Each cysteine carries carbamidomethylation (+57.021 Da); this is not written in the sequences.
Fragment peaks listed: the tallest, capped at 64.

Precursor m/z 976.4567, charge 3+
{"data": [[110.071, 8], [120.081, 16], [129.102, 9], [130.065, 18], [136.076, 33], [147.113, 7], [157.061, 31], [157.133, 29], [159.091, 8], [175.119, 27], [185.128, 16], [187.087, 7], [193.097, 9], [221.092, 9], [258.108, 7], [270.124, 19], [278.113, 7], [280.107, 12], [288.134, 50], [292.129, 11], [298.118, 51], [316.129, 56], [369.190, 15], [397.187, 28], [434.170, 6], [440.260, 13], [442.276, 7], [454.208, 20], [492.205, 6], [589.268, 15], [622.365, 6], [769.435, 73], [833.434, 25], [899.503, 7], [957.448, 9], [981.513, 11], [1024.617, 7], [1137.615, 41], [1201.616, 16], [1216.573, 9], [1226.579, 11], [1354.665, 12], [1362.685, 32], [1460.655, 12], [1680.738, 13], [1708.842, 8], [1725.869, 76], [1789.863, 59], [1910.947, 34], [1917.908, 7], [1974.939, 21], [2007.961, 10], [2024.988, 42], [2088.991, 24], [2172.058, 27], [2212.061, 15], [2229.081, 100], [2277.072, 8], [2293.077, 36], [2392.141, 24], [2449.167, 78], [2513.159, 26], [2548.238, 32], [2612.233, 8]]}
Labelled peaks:
* 175.119 = y1 +R
* 442.276 = y4 +PAV
* 833.434 = y7 +FPM(+15.99)
* 1201.616 = y10 +RPD
* 1789.863 = y15
* 1917.908 = y16 +Q
* 1974.939 = y17 +G
* 2088.991 = y18 +N
* 2293.077 = y20 +GF
* 2513.159 = y22 +GY
* 2612.233 = y23 +V
* 316.129 = b2 +EW
* 622.365 = y6-CH4SO
* 769.435 = y7-CH4SO
* 981.513 = y9-CH4SO
* 1137.615 = y10-CH4SO
* 1725.869 = y15-CH4SO
* 1910.947 = y17-CH4SO
* 2024.988 = y18-CH4SO
* 2172.058 = y19-CH4SO
* 2229.081 = y20-CH4SO
* 2392.141 = y21-CH4SO
* 2449.167 = y22-CH4SO
* 2548.238 = y23-CH4SO
* 298.118 = b2-H2O
* 397.187 = b3-H2O
* 454.208 = b4-H2O
* 288.134 = a2
* 278.113 = int. GYG
* 369.190 = int. DRP
* 492.205 = int. NYVD
* 120.081 = immonium F
* 136.076 = immonium Y
* 159.091 = immonium W
Rank 1: EWVGYGFNGQPNYVDRPDFPM(+15.99)PAVR, probability 90%
Formula: C134H187N35O38S; Monoisotopic mass: 2926.3497 Da; Error: -0.5 ppm; Explained intensity: 74%; Bonds covered: 11 of 24; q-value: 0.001; Species: Spodoptera frugiperda; Residues whose order the peaks leave open: E1-W2, G4-Y5, G6-F7, P11-D15, R16-D18, F19-M21, P22-V24

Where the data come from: The study covers Spodoptera frugiperda and Trichoplusia ni. Conditions of this sample: strain: Sf21; material: cells; extract: tryptic peptides, high pH reversed-phase prefractionated; method: MaxQuant Andromeda peak list, HCD FTMS. Digestion was done with trypsin. Fragments with a clear isotope pattern were recalculated as singly charged ions.